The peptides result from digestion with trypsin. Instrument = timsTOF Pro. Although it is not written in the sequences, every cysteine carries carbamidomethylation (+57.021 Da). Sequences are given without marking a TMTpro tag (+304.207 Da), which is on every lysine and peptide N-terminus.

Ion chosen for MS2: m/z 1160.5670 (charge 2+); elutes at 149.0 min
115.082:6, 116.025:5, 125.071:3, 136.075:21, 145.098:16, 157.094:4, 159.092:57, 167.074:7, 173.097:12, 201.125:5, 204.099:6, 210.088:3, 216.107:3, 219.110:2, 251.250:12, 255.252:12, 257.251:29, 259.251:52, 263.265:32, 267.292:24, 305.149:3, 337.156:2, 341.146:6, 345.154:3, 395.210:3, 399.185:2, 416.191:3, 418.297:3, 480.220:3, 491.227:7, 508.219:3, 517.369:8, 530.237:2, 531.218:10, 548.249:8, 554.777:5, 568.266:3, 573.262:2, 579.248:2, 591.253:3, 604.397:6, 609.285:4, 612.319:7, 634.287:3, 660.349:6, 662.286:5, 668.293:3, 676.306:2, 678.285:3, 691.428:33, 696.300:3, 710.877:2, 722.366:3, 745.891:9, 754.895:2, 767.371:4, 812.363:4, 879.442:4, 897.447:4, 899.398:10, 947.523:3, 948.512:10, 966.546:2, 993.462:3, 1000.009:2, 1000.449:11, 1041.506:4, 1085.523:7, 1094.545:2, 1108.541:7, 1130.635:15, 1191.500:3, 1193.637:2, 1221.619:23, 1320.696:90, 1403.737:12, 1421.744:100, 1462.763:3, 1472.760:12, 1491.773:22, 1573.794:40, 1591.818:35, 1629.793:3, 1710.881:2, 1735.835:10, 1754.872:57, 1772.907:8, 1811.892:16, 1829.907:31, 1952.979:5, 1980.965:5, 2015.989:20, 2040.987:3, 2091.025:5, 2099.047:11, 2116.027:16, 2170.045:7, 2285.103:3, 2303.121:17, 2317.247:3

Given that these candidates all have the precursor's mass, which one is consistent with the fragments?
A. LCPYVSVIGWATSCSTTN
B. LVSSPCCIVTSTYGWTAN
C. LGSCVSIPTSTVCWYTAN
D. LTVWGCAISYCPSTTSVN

B, i.e. LVSSPCCIVTSTYGWTAN. Number of matched b and y ions: 1 for A, 19 for B, 4 for C and 1 for D.

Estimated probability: 99%
Explained peaks:
| m/z | ion |
|---|---|
| 204.10 | y2 |
| 305.15 | y3 |
| 491.23 | y4 |
| 548.25 | y5 |
| 812.36 | y7 |
| 899.40 | y8 |
| 1000.45 | y9 |
| 418.30 | b1 |
| 517.37 | b2 |
| 604.40 | b3 |
| 691.43 | b4 |
| 948.51 | b6 |
| 1108.54 | b7 |
| 1221.62 | b8 |
| 1320.70 | b9 |
| 1421.74 | b10 |
| 1772.91 | b13 |
| 1829.91 | b14 |
| 2015.99 | b15 |
| 530.24 | y5-H2O |
| 531.22 | y5-NH3 |
| 1403.74 | b10-H2O |
| 1591.82 | b12-H2O |
| 1754.87 | b13-H2O |
| 1811.89 | b14-H2O |
| 2099.05 | b16-H2O |
| 2170.05 | b17-H2O |
| 1193.64 | a8 |
| 201.13 | internal-VT |
| 345.15 | internal-GWT |
| 416.19 | internal-GWTA |
| 508.22 | internal-TYGW |
| 136.08 | immonium Y |
| 159.09 | immonium W |